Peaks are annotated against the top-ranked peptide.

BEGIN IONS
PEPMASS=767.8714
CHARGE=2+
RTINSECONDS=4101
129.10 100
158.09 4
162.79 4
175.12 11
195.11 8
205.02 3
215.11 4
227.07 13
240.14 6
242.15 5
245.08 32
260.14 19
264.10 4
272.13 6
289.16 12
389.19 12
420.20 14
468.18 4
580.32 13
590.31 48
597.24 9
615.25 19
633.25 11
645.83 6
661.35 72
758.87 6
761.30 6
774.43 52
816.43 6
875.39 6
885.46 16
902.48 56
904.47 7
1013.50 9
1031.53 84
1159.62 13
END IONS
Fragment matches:
| m/z | ion |
|---|---|
| 158.09 | y1-NH3 |
| 175.12 | y1 |
| 215.11 | y2-NH3 |
| 227.07 | b2-H2O |
| 245.08 | b2 |
| 260.14 | int(MK) |
| 272.13 | y3-NH3 |
| 289.16 | y3 |
| 389.19 | int(MKE) |
| 420.20 | y4 |
| 580.32 | y11++ |
| 590.31 | y6 |
| 615.25 | b5-H2O |
| 633.25 | b5 |
| 645.83 | y12++ |
| 661.35 | y7 |
| 758.87 | p-H2O++ |
| 774.43 | y8 |
| 885.46 | y9-NH3 |
| 902.48 | y9 |
| 1031.53 | y10 |
| 1159.62 | y11 |
Top hit: EDMKEQLAGLMGGR
Confidence: 99%
Next best: n/a
Modifications: none
Theoretical neutral mass: 1533.7279 Da
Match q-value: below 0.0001

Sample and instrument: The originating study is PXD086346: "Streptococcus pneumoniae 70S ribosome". The origin of the sample is Streptococcus pneumoniae TIGR4. Sample details: strain: TIGR4; material: purified 70S ribosome; genotype: wild type; extract: in-gel trypsin digest, three gel slices. The protease used was trypsin. The measurements were made on Q Exactive HF.